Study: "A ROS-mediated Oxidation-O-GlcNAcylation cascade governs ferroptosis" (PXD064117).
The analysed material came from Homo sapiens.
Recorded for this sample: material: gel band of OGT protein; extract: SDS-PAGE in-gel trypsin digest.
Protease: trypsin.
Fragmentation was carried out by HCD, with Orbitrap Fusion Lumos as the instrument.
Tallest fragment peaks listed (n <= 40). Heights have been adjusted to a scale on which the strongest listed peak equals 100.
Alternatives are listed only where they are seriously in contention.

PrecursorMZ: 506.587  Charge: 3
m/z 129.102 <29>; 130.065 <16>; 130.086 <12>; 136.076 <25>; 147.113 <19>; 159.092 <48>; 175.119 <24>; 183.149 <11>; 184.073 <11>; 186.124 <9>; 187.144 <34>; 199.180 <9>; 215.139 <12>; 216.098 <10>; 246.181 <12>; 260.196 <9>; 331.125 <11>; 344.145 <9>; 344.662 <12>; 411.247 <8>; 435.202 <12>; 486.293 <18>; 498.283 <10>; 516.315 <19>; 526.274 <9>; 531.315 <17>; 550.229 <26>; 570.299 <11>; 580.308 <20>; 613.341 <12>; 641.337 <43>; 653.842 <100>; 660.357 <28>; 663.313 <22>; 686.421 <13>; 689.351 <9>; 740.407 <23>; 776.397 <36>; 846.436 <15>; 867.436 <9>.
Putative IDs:
  SQDVELWEGEVVK (near certain)
Theoretical neutral mass: 1516.7409 Da; Backbone bonds with an ion: 7 of 12; Protein: LIM domain and actin-binding protein 1 (LIMA1, Q9UHB6); Position in protein: 726-738; Species: Homo sapiens
Labelled peaks:
m/z 129.102 <29> y1-H2O; 130.065 <16> unknown; 130.086 <12> y1-NH3; 136.076 <25> unknown; 147.113 <19> y1; 159.092 <48> immonium W; 175.119 <24> unknown; 183.149 <11> unknown; 184.073 <11> unknown; 186.124 <9> unknown; 187.144 <34> unknown; 199.180 <9> unknown; 215.139 <12> unknown; 216.098 <10> b2; 246.181 <12> y2; 260.196 <9> unknown; 331.125 <11> b3; 344.145 <9> internal-DVE; 344.662 <12> unknown; 411.247 <8> unknown; 435.202 <12> unknown; 486.293 <18> unknown; 498.283 <10> unknown; 516.315 <19> unknown; 526.274 <9> unknown; 531.315 <17> y5; 550.229 <26> unknown; 570.299 <11> unknown; 580.308 <20> unknown; 613.341 <12> unknown; 641.337 <43> unknown; 653.842 <100> unknown; 660.357 <28> y6; 663.313 <22> unknown; 686.421 <13> unknown; 689.351 <9> unknown; 740.407 <23> unknown; 776.397 <36> unknown; 846.436 <15> y7; 867.436 <9> unknown.
Probably mixed in: ARDINAVLIDMER (3+, m/z 505.94): 175.119 -> y1; 435.202 -> y3; 550.229 -> y4; 570.299 -> b5; 641.337 -> b6; 663.313 -> y5; 740.407 -> b7; 776.397 -> y6